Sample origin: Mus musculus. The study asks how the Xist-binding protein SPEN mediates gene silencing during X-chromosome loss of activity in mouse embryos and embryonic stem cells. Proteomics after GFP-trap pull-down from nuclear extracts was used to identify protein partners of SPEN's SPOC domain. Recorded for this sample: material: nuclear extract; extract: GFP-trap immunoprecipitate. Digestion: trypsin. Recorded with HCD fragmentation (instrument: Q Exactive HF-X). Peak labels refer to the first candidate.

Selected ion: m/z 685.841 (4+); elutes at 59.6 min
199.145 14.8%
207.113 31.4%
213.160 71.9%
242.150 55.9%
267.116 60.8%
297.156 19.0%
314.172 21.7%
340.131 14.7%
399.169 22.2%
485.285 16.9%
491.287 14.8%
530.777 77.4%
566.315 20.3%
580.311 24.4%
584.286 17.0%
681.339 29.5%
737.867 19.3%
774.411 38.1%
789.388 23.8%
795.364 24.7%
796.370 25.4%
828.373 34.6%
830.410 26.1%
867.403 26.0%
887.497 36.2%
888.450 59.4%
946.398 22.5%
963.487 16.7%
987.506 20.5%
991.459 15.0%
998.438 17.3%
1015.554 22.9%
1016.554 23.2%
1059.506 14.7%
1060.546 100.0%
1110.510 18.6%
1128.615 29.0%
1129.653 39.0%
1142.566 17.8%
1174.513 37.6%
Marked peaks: y4 = 491.29, y7 = 888.45, y8 = 987.51, y13^2 = 737.87, b9 = 991.46, a2 = 207.11, prec-18^4 = 681.34
Possible identities:
1. FSFANHSSLFKPAMSTVSFYSKEK	tentative
Measured neutral mass: 2739.335 Da